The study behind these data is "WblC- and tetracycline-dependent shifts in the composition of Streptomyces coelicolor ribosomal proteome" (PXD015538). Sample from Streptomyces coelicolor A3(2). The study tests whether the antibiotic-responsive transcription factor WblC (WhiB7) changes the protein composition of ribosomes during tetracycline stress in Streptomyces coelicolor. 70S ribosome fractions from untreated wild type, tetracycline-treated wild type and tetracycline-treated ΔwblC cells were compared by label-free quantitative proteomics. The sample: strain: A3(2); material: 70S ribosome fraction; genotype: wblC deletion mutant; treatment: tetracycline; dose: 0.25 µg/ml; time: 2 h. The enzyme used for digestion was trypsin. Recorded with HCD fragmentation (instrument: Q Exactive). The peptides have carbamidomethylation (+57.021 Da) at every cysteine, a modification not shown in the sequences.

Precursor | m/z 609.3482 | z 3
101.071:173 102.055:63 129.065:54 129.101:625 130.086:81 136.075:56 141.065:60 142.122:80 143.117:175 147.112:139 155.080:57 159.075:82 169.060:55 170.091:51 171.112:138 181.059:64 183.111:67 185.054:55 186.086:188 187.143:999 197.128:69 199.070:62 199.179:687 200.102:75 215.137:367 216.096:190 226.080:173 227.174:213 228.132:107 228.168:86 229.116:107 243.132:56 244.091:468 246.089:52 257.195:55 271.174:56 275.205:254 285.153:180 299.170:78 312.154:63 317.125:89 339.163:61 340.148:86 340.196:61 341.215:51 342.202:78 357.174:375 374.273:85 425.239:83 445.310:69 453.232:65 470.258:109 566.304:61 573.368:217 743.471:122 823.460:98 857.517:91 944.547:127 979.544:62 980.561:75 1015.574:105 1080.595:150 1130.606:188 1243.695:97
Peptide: LLNELLDASNGLGAAVKK, very high, 99%
Formula: C80H140N22O26 | Monoisotopic mass: 1825.0309 Da | Error: -4.5 ppm | Bond coverage: 14 of 17 | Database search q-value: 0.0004
Peak labels:
101.071 173 unknown
102.055 63 immonium E
129.065 54 unknown
129.101 625 y1-H2O
130.086 81 y1-NH3
136.075 56 unknown
141.065 60 unknown
142.122 80 unknown
143.117 175 unknown
147.112 139 y1
155.080 57 unknown
159.075 82 unknown
169.060 55 unknown
170.091 51 unknown
171.112 138 unknown
181.059 64 unknown
183.111 67 unknown
185.054 55 unknown
186.086 188 unknown
187.143 999 unknown
197.128 69 unknown
199.070 62 unknown
199.179 687 a2
200.102 75 internal GAA
215.137 367 unknown
216.096 190 unknown
226.080 173 unknown
227.174 213 b2
228.132 107 internal GLG
228.168 86 unknown
229.116 107 unknown
243.132 56 unknown
244.091 468 unknown
246.089 52 unknown
257.195 55 y2-H2O
271.174 56 unknown
275.205 254 y2
285.153 180 internal NGL
299.170 78 internal GLGA
312.154 63 unknown
317.125 89 unknown
339.163 61 internal LNE-H2O
340.148 86 unknown
340.196 61 unknown
341.215 51 b3
342.202 78 internal LLD
357.174 375 internal LNE
374.273 85 y3
425.239 83 unknown
445.310 69 y4
453.232 65 b4-NH3
470.258 109 b4
566.304 61 unknown
573.368 217 y6
743.471 122 y8
823.460 98 unknown
857.517 91 y9
944.547 127 y10
979.544 62 unknown
980.561 75 unknown
1015.574 105 y11
1080.595 150 unknown
1130.606 188 y12
1243.695 97 y13